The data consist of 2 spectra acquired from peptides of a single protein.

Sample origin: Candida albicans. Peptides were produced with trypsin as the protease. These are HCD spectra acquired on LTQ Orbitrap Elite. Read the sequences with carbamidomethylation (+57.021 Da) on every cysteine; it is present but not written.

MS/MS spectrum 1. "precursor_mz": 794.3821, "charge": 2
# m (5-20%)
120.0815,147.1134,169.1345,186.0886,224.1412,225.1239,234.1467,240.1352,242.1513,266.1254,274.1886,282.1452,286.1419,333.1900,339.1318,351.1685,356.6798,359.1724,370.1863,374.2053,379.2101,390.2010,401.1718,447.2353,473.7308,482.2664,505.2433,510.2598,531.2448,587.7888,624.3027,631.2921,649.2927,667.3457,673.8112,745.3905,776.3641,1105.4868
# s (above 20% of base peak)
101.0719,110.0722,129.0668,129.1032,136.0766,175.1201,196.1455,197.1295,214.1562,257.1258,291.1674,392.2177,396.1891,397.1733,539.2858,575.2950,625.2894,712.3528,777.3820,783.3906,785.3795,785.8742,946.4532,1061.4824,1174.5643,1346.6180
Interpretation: QIGDLDYAHQNSAR, 99%
Ion assignments:
a1: 101.0719
imm. H: 110.0722
imm. Y: 136.0766
y1: 175.1201
a2: 214.1562
b2-H2O: 224.1412
b2-NH3: 225.1239
b2: 242.1513
int HQ: 266.1254
b3-NH3: 282.1452
int IGD: 286.1419
y3: 333.1900
b4-H2O: 396.1891
b4-NH3: 397.1733
int GDLD: 401.1718
y4: 447.2353
y8²⁺: 473.7308
b5-NH3: 510.2598
y9²⁺: 531.2448
y5: 575.2950
y10²⁺: 587.7888
b6-H2O: 624.3027
b6-NH3: 625.2894
y12²⁺: 673.8112
y6: 712.3528
y7: 783.3906
parent-H2O²⁺: 785.3795
parent-NH3²⁺: 785.8742
y8: 946.4532
y9: 1061.4824
y10: 1174.5643
y12: 1346.6180

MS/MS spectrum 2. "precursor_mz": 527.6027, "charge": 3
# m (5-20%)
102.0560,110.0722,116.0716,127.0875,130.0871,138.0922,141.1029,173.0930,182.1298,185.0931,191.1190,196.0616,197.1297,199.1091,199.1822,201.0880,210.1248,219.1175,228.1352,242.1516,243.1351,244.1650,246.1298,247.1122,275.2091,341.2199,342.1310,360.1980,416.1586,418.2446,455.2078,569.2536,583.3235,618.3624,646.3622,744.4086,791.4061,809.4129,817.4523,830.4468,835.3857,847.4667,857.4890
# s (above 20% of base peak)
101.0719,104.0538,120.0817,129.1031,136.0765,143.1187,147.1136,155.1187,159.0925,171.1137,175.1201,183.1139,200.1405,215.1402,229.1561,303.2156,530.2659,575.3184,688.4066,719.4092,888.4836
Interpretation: QVMNNFQTSIDKR, 99%
Ion assignments:
a1: 101.0719
imm. M: 104.0538
imm. F: 120.0817
y1: 175.1201
a2: 200.1405
b2-H2O: 210.1248
b2: 228.1352
y2: 303.2156
y3: 418.2446
b4-H2O: 455.2078
b5-H2O: 569.2536
y5: 618.3624
y6: 719.4092
y7-NH3: 830.4468
y7: 847.4667

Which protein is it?
Mitofusin (FZO1, Q59P94).

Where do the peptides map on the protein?
QIGDLDYAHQNSAR (787-800), QVMNNFQTSIDKR (815-827).

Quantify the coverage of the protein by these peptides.
The protein has 874 residues and they cover 27 of them (3%).